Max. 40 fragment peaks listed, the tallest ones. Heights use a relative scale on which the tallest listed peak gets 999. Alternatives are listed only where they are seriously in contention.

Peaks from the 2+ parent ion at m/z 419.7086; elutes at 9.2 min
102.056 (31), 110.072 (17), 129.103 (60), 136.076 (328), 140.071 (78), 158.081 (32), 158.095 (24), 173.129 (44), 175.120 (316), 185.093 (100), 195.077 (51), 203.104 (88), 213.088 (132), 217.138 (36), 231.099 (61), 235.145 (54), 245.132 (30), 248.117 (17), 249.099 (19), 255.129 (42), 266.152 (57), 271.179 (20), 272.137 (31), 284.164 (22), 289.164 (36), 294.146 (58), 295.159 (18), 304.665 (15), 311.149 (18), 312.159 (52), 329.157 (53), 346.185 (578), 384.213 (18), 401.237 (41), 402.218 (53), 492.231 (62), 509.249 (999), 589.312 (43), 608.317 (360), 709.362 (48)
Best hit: ETVYGNR
Chance of being right: 0.99
Calculated mass: 837.3981 Da
Precursor mass error: +5.4 ppm
Explained intensity: 77%
Cleavages seen: 6 of 6
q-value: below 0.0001
Taxon: Nitratidesulfovibrio vulgaris
Precursor neutral mass: 837.403 Da
Order not fixed by the main ion series: none
Peak identities:
  175.120 y1
  289.164 y2
  346.185 y3
  509.249 y4
  255.129 y4^2
  608.317 y5
  304.665 y5^2
  709.362 y6
  231.099 b2
  158.095 y1-NH3
  272.137 y2-NH3
  329.157 y3-NH3
  213.088 b2-H2O
  312.159 b3-H2O
  102.056 a1
  203.104 a2
  136.076 Y immonium

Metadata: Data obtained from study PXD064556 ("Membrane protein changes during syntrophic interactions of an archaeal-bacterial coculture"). The study's record names Nitratidesulfovibrio vulgaris str. Hildenborough and Methanococcus maripaludis S2. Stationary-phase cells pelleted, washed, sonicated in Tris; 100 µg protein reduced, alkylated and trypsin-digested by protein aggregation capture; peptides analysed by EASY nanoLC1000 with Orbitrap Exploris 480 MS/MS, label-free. For digestion, trypsin was used. MS2 spectra: HCD, acquired on Orbitrap Exploris 480.